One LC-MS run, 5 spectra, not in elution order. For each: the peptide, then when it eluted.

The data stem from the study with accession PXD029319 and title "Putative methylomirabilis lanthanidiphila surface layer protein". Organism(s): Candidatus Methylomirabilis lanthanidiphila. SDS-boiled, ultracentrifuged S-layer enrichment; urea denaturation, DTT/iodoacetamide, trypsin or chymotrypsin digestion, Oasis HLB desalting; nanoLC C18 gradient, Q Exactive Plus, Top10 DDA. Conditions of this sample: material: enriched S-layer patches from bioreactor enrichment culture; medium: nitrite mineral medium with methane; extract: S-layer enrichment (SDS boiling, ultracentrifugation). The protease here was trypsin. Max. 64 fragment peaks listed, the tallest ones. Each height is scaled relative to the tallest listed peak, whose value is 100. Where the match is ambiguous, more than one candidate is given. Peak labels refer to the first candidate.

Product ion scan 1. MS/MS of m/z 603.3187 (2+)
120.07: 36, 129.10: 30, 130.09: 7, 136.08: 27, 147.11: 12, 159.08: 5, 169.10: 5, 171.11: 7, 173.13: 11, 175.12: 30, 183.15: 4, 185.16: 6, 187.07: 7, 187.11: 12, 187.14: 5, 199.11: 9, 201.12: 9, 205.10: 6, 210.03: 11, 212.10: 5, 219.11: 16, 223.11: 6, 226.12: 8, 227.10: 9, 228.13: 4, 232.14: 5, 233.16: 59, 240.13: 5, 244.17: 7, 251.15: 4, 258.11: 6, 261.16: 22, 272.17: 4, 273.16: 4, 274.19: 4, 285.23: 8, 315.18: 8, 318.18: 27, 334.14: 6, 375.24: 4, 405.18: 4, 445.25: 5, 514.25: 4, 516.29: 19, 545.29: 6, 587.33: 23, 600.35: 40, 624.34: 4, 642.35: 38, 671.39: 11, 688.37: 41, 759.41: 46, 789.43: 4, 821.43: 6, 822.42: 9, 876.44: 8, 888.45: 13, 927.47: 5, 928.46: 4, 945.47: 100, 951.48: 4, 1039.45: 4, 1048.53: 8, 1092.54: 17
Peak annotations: 159.08 = internal GE-CO | 175.12 = y1+ | 187.07 = internal GE | 205.10 = internal FG | 232.14 = y2+ | 233.16 = a2+ | 258.11 = internal GEA | 261.16 = b2+ | 318.18 = b3+ | 334.14 = internal FGE | 405.18 = internal FGEA | 445.25 = y4+ | 516.29 = y5+ | 587.33 = y6+ | 688.37 = y7+ | 759.41 = y8+ | 888.45 = y9+ | 927.47 = y10-H2O+ | 945.47 = y10+ | 1092.54 = y11+
Sequences that fit: {"LFGEATAANVGR": 0.99}
Recorded at 32.9 min

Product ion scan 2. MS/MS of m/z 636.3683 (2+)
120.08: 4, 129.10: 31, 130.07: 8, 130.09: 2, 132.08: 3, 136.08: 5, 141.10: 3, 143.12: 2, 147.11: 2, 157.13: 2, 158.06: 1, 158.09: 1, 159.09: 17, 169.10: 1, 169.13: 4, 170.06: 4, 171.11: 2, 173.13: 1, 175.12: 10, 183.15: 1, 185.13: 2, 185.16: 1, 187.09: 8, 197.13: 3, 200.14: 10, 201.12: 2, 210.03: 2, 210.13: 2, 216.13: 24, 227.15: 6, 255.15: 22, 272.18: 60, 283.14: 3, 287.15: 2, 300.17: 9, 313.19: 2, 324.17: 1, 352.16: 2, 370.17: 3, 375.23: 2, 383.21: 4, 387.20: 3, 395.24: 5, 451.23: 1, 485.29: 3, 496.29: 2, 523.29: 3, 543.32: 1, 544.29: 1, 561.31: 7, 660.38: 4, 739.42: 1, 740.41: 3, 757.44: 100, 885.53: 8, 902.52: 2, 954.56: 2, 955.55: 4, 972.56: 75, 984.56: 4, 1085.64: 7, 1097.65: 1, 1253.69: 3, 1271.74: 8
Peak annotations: 158.09 = y1-NH3+ | 159.09 = W immonium | 169.13 = internal PV-CO | 173.13 = internal IS-CO | 175.12 = y1+ | 197.13 = internal PV | 201.12 = internal IS | 216.13 = internal SK | 272.18 = a2+ | 300.17 = b2+ | 313.19 = internal SKP | 375.23 = y3+ | 383.21 = internal PVW | 387.20 = b3+ | 496.29 = internal PVWL | 543.32 = y9++ | 544.29 = y4-NH3+ | 561.31 = y4+ | 660.38 = y5+ | 739.42 = y6-H2O+ | 740.41 = y6-NH3+ | 757.44 = y6+ | 885.53 = y7+ | 954.56 = y8-H2O+ | 955.55 = y8-NH3+ | 972.56 = y8+ | 1085.64 = y9+
Sequences that fit: {"WISKPVWLSR": 0.99}
Recorded at 49.3 min

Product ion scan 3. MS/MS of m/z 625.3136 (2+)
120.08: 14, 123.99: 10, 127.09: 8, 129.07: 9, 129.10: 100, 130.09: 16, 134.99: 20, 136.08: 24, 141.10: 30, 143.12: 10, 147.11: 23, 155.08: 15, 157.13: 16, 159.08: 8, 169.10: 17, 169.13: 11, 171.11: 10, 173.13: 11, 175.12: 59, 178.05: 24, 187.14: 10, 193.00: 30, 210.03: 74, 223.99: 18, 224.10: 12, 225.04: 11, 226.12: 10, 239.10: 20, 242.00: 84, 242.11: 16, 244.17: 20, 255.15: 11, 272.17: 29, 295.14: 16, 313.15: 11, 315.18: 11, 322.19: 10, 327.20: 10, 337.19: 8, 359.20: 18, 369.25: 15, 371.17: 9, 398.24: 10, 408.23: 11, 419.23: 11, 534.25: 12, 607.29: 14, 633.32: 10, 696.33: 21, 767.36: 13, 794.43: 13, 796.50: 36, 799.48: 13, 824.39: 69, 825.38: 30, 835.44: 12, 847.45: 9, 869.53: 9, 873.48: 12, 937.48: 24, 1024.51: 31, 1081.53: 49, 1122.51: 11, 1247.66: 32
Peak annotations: 136.08 = Y immonium | 141.10 = a2+ | 169.10 = b2+ | 175.12 = y1+ | 224.10 = internal PGS-H2O | 226.12 = b3+ | 242.11 = internal PGS | 295.14 = b4-H2O+ | 313.15 = b4+ | 359.20 = y3+ | 408.23 = b5-H2O+ | 696.33 = y6+ | 767.36 = y7+ | 824.39 = y8+ | 937.48 = y9+ | 1024.51 = y10+ | 1081.53 = y11+
Sequences that fit: {"APGSIGASSYPSR": 0.98}
Recorded at 18.8 min

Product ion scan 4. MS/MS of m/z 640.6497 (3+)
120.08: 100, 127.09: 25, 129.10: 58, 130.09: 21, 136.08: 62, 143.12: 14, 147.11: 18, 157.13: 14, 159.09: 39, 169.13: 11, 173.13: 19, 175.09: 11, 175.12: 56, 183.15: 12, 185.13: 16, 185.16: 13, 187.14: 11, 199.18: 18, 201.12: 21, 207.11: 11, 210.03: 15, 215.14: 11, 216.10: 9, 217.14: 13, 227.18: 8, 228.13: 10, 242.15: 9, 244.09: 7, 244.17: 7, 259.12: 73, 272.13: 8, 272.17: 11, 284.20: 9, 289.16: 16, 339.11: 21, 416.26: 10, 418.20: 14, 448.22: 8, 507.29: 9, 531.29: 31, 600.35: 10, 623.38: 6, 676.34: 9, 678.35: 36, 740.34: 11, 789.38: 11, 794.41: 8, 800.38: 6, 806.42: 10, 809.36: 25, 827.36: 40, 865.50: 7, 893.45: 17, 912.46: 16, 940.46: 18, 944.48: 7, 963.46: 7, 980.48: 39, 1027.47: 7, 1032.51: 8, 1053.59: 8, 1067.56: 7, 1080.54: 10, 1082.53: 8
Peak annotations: 175.12 = y1+ | 272.13 = b2+ | 289.16 = y2+ | 418.20 = y3+ | 531.29 = y4+ | 678.35 = y5+ | 740.34 = b6+ | 789.38 = y6-NH3+ | 806.42 = y6+ | 809.36 = b7-H2O+ | 827.36 = b7+ | 893.45 = y7+ | 912.46 = a8+ | 940.46 = b8+ | 963.46 = y8-NH3+ | 980.48 = y8+ | 1027.47 = b9+
Sequences that fit: {"DRFSFSSISSQFLENR": 0.99}
Recorded at 75.2 min

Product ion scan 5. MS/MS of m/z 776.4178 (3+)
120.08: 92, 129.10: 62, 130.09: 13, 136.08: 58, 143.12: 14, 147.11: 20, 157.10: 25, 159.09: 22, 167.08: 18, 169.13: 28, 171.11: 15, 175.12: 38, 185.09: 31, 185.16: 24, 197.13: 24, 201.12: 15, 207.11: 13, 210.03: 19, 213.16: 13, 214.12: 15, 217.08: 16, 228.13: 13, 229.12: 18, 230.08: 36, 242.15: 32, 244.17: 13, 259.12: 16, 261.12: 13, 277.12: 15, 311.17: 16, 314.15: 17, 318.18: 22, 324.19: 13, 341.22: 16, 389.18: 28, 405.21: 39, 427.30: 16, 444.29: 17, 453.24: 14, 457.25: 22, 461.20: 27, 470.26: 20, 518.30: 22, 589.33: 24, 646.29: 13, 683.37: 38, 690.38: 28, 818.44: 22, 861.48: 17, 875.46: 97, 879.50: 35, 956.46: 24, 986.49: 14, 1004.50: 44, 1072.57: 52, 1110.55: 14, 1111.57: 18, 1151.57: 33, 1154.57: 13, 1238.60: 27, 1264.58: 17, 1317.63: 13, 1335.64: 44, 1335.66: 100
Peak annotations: 129.10 = y1-H2O+ | 130.09 = y1-NH3+ | 147.11 = y1+ | 157.10 = internal VG | 167.08 = internal PS-H2O | 169.13 = internal PV-CO | 185.09 = internal PS | 185.16 = internal IV-CO | 197.13 = internal PV | 201.12 = internal LS | 213.16 = internal IV | 214.12 = internal VGG | 229.12 = internal VE | 242.15 = b2+ | 277.12 = internal FE | 311.17 = internal VGGP | 318.18 = y4+ | 324.19 = b3-NH3+ | 341.22 = b3+ | 405.21 = y5+ | 453.24 = b4-NH3+ | 461.20 = internal PSFE | 470.26 = b4+ | 518.30 = y6+ | 589.33 = y7+ | 683.37 = b7+ | 690.38 = y8+ | 818.44 = y10+ | 861.48 = b9-H2O+ | 875.46 = y11+ | 879.50 = b9+ | 986.49 = y12-H2O+ | 1004.50 = y12+ | 1151.57 = y13+ | 1238.60 = y14+ | 1317.63 = y15-H2O+ | 1335.66 = y15+
Sequences that fit: {"QIVEVGGPVIPSFEGGATALSGGGK": 0.99}
Recorded at 71.9 min